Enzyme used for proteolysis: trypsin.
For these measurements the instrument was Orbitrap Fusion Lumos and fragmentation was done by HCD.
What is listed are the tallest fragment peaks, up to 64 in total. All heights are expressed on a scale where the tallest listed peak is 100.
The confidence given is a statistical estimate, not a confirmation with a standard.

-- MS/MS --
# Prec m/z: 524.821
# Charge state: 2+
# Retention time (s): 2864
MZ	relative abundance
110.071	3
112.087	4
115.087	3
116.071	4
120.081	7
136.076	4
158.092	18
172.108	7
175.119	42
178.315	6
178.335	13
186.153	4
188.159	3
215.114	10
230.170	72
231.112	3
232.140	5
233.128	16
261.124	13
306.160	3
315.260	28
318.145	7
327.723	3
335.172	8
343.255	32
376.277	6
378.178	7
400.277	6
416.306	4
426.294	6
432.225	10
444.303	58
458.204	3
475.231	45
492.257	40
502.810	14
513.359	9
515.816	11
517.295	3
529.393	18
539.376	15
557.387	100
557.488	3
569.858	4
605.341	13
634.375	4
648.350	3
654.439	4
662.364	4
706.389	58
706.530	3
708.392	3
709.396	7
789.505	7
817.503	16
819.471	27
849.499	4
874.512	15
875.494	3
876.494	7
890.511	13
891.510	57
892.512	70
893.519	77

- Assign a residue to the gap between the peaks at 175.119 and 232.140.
  The gap amounts to 57.021; the matching residue is glycine (G) at residue mass 57.021.

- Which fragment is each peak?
  y1 at 175.12, y2 at 232.14, y4 at 492.26, y5 at 605.34, y6 at 706.39, b1 at 343.26, b2 at 444.30, b3 at 557.39, b4 at 654.44, b5 at 817.50, y1-NH3 at 158.09, y2-NH3 at 215.11, y3-NH3 at 378.18, y4-NH3 at 475.23, b2-H2O at 426.29, b3-H2O at 539.38, a1 at 315.26, a2 at 416.31, a3 at 529.39, a5 at 789.51, p-H2O^2 at 515.82, internal PY-CO at 233.13, internal PY at 261.12, internal PYG at 318.15, imm R-NH3 at 112.09, imm Y at 136.08, cleaved tag at 230.17

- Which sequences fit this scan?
  (tmt)-ITIPYGR (confidence 0.99)

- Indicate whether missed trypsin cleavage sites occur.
  None.

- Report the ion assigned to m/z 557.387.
  The identity of the m/z 557.387 peak is b3: the first 3 residues (ITI), charge 1+.

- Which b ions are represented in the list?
  b1, b2, b3, b4 and b5.

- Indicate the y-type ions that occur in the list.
  y1, y2, y4, y5 and y6.